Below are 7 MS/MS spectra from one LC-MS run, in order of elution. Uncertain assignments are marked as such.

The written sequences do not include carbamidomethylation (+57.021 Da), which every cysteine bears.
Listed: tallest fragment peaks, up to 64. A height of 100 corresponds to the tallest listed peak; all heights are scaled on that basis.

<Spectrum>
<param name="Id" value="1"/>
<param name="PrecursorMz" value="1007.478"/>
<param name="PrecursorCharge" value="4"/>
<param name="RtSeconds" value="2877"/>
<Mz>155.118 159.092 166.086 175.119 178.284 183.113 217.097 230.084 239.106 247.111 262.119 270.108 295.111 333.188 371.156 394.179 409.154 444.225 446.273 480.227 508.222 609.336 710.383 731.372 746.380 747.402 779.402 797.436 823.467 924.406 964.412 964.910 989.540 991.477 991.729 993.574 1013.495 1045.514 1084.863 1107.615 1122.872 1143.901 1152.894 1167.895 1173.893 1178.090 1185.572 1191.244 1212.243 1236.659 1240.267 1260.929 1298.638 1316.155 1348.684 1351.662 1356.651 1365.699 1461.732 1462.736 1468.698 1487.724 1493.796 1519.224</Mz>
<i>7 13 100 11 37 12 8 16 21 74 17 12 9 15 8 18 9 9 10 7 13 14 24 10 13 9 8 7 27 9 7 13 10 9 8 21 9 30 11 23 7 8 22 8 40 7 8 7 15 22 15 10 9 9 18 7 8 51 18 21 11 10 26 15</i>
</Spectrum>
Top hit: VM[+15.9949]FNPGDTITSHDGWQM[+15.9949]QVEEVKEENGLLTYIGTR
Match confidence: high, 90%
Mods: oxidation on M2 and oxidation on M17; Share of listed intensity explained: 52%; Bonds covered: 15 of 34; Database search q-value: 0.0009; Residues whose order the peaks leave open: V1-M2, P5-D13, G14-V22, G27-L28, G33-T34
Fragment matches: 159.092 is imm(W); 175.119 is y1; 183.113 is b2-CH4SO; 247.111 is b2; 262.119 is int(FN); 270.108 is int(PGD); 295.111 is int(M[+15.9949]F); 333.188 is y3; 371.156 is int(PGDT); 394.179 is b3; 409.154 is int(M[+15.9949]FN); 444.225 is b4-CH4SO; 446.273 is y4; 480.227 is a4; 508.222 is b4; 609.336 is y5; 710.383 is y6; 747.402 is y13++; 823.467 is y7; 991.477 is precursor-CH4SO++++; 991.729 is precursor-CH4SO++++ isotope; 993.574 is y9; 1107.615 is y10; 1173.893 is y31+++; 1236.659 is y11; 1260.929 is y33+++; 1298.638 is y22++; 1348.684 is y12-NH3; 1365.699 is y12; 1493.796 is y13

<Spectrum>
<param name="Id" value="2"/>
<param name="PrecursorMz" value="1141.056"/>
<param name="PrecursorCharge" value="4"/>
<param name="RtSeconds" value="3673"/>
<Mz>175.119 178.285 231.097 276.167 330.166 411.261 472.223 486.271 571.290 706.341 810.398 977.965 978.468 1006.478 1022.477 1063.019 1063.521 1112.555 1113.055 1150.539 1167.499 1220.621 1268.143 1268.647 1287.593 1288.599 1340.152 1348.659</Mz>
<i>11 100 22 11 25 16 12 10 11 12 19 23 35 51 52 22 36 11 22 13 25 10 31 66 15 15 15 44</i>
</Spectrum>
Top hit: TEVVNYCTEAPFIQTLCPTLVLGPGSINQAHQPDEYLETR
Match confidence: high, 90%
Mods: only the fixed ones; Share of listed intensity explained: 75%; Bonds covered: 15 of 39; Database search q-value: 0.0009; Residues whose order the peaks leave open: T1-E2, V4-Y6, C7-A10, P11-C17, P18-L20, P24-A30, P33-D34, E35-E38
Fragment matches: 175.119 is y1; 231.097 is b2; 276.167 is y2; 330.166 is b3; 411.261 is int(PTLV); 472.223 is int(TLCP); 486.271 is int(PFIQ); 706.341 is b6; 810.398 is y6; 977.965 is y17++; 978.468 is y17++ isotope; 1006.478 is y18++; 1022.477 is y8; 1063.019 is y19++; 1063.521 is y19++ isotope; 1112.555 is y20++; 1113.055 is y20++ isotope; 1150.539 is y9; 1167.499 is b10; 1268.143 is y23++; 1268.647 is y23++ isotope; 1287.593 is y10; 1288.599 is y10 isotope

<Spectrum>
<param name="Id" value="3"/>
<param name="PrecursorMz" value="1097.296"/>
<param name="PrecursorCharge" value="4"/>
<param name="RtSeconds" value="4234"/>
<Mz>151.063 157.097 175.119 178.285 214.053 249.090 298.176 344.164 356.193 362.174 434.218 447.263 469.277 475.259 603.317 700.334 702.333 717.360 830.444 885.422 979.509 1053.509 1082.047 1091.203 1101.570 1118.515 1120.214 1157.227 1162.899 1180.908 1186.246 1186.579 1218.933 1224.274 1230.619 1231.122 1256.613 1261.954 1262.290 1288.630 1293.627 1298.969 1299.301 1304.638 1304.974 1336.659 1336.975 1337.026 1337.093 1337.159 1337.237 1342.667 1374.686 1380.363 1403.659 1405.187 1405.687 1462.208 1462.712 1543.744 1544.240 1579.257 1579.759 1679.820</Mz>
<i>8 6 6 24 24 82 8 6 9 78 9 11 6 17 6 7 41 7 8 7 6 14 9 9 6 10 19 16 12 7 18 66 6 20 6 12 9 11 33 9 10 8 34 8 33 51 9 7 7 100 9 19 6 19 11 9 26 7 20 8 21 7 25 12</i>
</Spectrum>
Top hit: TM[+15.9949]LLQNIAQSIAYNHPDCVLMVLLIDERPEEVTEMQR
Match confidence: high, 90%
Mods: oxidation on M2; Share of listed intensity explained: 59%; Bonds covered: 16 of 36; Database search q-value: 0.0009; Residues whose order the peaks leave open: T1-M2, A8-I11, P16-D17, C18-D26, E27-R28, P29-E34, M35-Q36
Fragment matches: 175.119 is y1; 249.090 is b2; 298.176 is b3-CH4SO; 344.164 is b3-H2O; 356.193 is int(LQN); 362.174 is b3; 434.218 is y3; 447.263 is a4; 469.277 is int(LLQN); 475.259 is b4; 603.317 is b5; 700.334 is b6-NH3; 702.333 is y11++; 717.360 is b6; 830.444 is b7; 1118.515 is y9; 1186.246 is y30+++; 1186.579 is y30+++ isotope; 1230.619 is y20++; 1231.122 is y20++ isotope; 1256.613 is y10-H2O; 1261.954 is y32+++; 1262.290 is y32+++ isotope; 1304.638 is y33+++; 1304.974 is y33+++ isotope; 1336.659 is y22++; 1403.659 is y11; 1405.187 is y23++; 1405.687 is y23++ isotope; 1462.208 is y24++; 1462.712 is y24++ isotope; 1543.744 is y25++; 1544.240 is y25++ isotope; 1579.257 is y26++

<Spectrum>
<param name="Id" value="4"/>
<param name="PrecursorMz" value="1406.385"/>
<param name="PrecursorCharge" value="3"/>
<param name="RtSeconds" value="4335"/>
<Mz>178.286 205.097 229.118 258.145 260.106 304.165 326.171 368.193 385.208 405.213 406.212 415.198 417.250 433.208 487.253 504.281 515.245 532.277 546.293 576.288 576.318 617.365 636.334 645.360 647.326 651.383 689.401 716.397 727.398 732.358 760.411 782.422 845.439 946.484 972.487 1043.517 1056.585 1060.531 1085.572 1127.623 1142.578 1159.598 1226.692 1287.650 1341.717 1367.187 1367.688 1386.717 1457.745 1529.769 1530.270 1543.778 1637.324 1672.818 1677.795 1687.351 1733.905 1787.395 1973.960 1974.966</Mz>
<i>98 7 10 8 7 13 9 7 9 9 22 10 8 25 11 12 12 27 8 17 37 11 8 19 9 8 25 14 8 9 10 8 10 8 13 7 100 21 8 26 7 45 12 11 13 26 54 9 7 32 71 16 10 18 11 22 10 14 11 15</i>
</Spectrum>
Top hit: FGVEVIAETNVPLDPNVHQAIAMVESDDVAPGNVLGIMQK
Match confidence: very high, 99%
Mods: none; Share of listed intensity explained: 73%; Bonds covered: 21 of 39; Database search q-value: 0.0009; Residues whose order the peaks leave open: F1-G2, P12-D14, P15-I21, A22-V24, S26-D27, P31-V34, G36-I37, M38-K40
Fragment matches: 205.097 is b2; 229.118 is int(VE); 258.145 is y2-NH3; 260.106 is int(MQ); 304.165 is b3; 326.171 is int(PLD); 368.193 is int(PGNV); 385.208 is int(GVEV); 405.213 is a4; 406.212 is y3; 415.198 is b4-H2O; 433.208 is b4; 504.281 is a5; 532.277 is b5; 576.288 is int(PNVHQ); 576.318 is y5; 617.365 is a6; 636.334 is int(PLDPNV); 645.360 is b6; 647.326 is int(PNVHQA); 689.401 is y6; 716.397 is b7; 845.439 is b8; 946.484 is b9; 1056.585 is y10; 1060.531 is b10; 1127.623 is y11; 1142.578 is b11-NH3; 1159.598 is b11; 1226.692 is y12; 1341.717 is y13; 1367.187 is y26++; 1367.688 is y26++ isotope; 1529.769 is y29++; 1530.270 is y29++ isotope; 1543.778 is y15; 1672.818 is y16; 1973.960 is y19; 1974.966 is y19 isotope

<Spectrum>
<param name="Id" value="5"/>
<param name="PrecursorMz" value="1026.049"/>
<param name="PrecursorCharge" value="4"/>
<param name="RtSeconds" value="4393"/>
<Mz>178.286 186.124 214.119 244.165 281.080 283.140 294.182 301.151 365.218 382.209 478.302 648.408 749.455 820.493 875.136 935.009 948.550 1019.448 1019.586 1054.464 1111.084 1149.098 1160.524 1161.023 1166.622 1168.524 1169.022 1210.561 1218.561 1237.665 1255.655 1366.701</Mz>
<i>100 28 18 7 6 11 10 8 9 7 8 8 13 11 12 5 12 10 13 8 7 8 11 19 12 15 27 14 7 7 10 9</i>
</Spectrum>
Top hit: NVSVNEPFFQGHFPGKPIFPGVLILEAM[+15.9949]AQATGILAFK
Match confidence: high, 90%
Mods: oxidation on M28; Share of listed intensity explained: 41%; Bonds covered: 13 of 37; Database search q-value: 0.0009; Residues whose order the peaks leave open: N1-V2, V4-L25, G33-I34, F37-K38
Fragment matches: 186.124 is a2; 214.119 is b2; 283.140 is b3-H2O; 294.182 is y2; 301.151 is b3; 365.218 is y3; 382.209 is b4-H2O; 478.302 is y4; 648.408 is y6; 749.455 is y7; 820.493 is y8; 948.550 is y9; 1019.586 is y10; 1166.622 is y11; 1237.665 is y12; 1366.701 is y13

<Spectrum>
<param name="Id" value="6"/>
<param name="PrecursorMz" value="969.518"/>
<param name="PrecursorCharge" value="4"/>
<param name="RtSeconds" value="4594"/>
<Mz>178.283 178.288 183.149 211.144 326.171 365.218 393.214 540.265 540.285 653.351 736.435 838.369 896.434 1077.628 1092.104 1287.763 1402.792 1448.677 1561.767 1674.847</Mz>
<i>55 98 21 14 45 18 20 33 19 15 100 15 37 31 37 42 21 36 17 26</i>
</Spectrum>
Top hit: EPALFAGLDHATGDAIIPIDVDLQDPIEVIPHLIEK
Match confidence: low, 60%
Other contenders: none of these (low, 40%)
Fragment matches: 183.149 is int(IP-CO); 211.144 is int(IP); 326.171 is int(PID); 393.214 is b4-H2O; 540.265 is int(PIDVD); 540.285 is b5-H2O; 653.351 is int(PIDVDL); 736.435 is y6; 1077.628 is y9; 1092.104 is y19++; 1287.763 is y11; 1402.792 is y12; 1448.677 is b15-H2O; 1561.767 is b16-H2O; 1674.847 is b17-H2O

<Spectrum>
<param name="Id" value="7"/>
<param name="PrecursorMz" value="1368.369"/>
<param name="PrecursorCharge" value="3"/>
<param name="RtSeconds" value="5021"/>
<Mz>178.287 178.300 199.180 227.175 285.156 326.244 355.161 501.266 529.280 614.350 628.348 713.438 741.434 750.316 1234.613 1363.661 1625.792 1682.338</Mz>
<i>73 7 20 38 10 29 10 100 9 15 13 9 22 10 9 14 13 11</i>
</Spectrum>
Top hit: LLVMGGGIIGLEM[+15.9949]GTVYHALGSQIDVVEMFDQVIPAADK
Match confidence: low, 60%
Other contenders: none of these (low, 40%)
Fragment matches: 199.180 is a2; 227.175 is b2; 285.156 is int(GGGI); 326.244 is b3; 355.161 is int(PAAD); 501.266 is y5; 614.350 is y6; 628.348 is b7; 713.438 is a8; 741.434 is b8; 1234.613 is y11; 1363.661 is y12

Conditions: Origin (species): Escherichia coli. Sample details: run type: fraction series; strain: K12; material: affinity pull-down eluate from cell lysate; genotype: SPA-tagged yacL; treatment: anti-FLAG pull-down, bait YacL; extract: sulfo-SDA crosslinked tryptic peptides, peptide size exclusion fraction; fraction: SEC fraction 05. Proteins were cut into peptides with trypsin. Tandem mass spectra were obtained on Orbitrap Fusion Lumos.